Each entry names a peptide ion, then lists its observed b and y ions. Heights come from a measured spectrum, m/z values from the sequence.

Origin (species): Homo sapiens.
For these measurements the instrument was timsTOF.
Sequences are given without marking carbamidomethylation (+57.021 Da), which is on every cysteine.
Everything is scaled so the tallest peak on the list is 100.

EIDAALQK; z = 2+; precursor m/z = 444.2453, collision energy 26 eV
275.171 46 y2
358.161 59 b3
388.255 93 y3
459.293 73 y4
500.235 52 b5
530.330 100 y5
645.357 89 y6
758.441 51 y7

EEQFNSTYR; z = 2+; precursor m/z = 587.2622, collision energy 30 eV
259.092 31 b2
338.182 30 y2
387.151 31 b3
439.230 40 y3
526.262 61 y4
534.219 33 b4
640.305 100 y5
787.373 44 y6
915.432 42 y7

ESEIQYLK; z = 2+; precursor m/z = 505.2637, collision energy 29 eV
260.197 62 y2
423.260 53 y3
551.319 78 y4
664.403 85 y5
750.330 63 b6
793.445 100 y6
880.477 42 y7

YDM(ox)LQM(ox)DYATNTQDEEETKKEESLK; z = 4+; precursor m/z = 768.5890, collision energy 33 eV
426.133 50 b3
539.217 52 b4
605.314 54 y5
610.822 52 y10++
667.276 31 b5
732.857 67 y12++
733.409 61 y6
796.886 83 y13++
814.311 36 b6
847.410 81 y14++
861.504 47 y7
904.431 49 y15++
929.338 31 b7
954.955 57 y16++
962.552 41 y8
990.474 100 y17++
1072.005 46 y18++
1163.438 24 b9
1349.679 47 y11

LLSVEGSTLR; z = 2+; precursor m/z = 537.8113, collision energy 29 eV
227.175 18 b2
314.207 32 b3
476.283 24 y4
533.304 28 y5
542.318 22 b5
662.347 90 y6
761.415 49 y7
848.447 100 y8
961.531 22 y9

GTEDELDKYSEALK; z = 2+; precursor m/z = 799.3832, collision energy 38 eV
288.119 92 b3
331.234 90 y3
532.189 97 b5
547.309 44 y5
645.273 100 b6
710.372 69 y6
760.300 43 b7
838.467 52 y7
888.395 71 b8
953.494 50 y8
1051.458 44 b9
1066.578 10 y9
1138.490 43 b10
1267.532 43 b11
1310.647 69 y11
1338.570 42 b12
1439.690 48 y12
1451.654 9 b13

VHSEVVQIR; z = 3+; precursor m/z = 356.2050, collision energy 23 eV
288.203 86 y2
324.167 30 b3
416.262 100 y3
453.209 77 b4
484.270 51 y8++
515.330 61 y4
552.278 26 b5
614.398 41 y5

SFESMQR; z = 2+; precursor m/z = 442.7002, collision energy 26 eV
434.218 37 y3
521.250 100 y4
582.223 75 b5
650.293 64 y5
797.361 37 y6

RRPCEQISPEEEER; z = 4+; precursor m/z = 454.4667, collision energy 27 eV
285.650 16 b4++
304.162 9 y2
350.171 35 b5++
394.675 34 y6++
410.262 14 b3
414.201 100 b6++
433.204 13 y3
470.743 18 b7++
514.259 67 b8++
562.247 43 y4
570.293 15 b4
627.306 12 b10++
691.289 47 y5
691.828 15 b11++
699.336 8 b5
788.342 57 y6
827.394 10 b6
875.374 9 y7
940.478 9 b7

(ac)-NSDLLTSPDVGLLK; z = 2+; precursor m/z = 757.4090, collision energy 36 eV
359.120 100 b3
430.302 24 y4
472.204 34 b4
529.371 32 y5
585.288 51 b5
644.398 27 y6
686.336 16 b6
741.451 45 y7
828.483 54 y8
929.530 99 y9
1042.614 49 y10
1155.698 20 y11
1270.725 11 y12
1357.757 5 y13